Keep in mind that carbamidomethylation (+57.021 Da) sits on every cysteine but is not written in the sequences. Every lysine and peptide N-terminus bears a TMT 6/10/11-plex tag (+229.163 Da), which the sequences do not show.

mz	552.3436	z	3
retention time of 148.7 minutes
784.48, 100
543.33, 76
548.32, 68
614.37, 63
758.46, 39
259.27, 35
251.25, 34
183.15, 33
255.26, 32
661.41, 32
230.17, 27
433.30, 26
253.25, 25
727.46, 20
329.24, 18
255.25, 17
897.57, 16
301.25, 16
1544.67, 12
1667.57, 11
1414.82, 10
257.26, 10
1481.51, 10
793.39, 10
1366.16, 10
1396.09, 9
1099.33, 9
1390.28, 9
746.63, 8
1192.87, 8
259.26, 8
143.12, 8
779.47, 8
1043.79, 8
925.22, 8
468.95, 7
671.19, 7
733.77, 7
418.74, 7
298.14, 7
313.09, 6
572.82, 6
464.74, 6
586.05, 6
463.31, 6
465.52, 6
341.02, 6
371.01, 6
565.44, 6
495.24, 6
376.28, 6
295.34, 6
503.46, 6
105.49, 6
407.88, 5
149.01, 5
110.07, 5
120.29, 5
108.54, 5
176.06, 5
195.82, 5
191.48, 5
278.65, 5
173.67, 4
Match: VVDALGIPIDGK
How sure: very high, 99%
Chemical formula: C70[13C]8H133N15[15N]2O21
Theoretical neutral mass: 1654.0071 Da
Species: Mytilus galloprovincialis
Observed mass: 1654.009 Da
Fragment ions: {"230.17": "intact tag", "301.25": "a1", "329.24": "b1", "376.28": "y1", "433.30": "y2", "543.33": "b3", "548.32": "y3", "614.37": "b4", "661.41": "y4", "727.46": "b5", "758.46": "y5", "784.48": "b6", "897.57": "b7"}

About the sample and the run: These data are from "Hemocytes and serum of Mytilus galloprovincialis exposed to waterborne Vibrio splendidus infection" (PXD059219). Species sampled: Mytilus galloprovincialis. Mediterranean mussels were challenged with waterborne Vibrio splendidus for 24 hours and hemolymph proteomes were compared with unchallenged controls. Hemocytes and serum were analysed separately, each as a TMT 10-plex of 5 control and 5 infected pools, fractionated into 8 high-pH fractions. Conditions of this sample: run type: fraction series; material: hemocytes; tmt mix: 5 control and 5 Vibrio splendidus infected pools; fraction: high pH fraction 6. Protein digestion was performed with trypsin. The data come from LTQ Orbitrap Elite.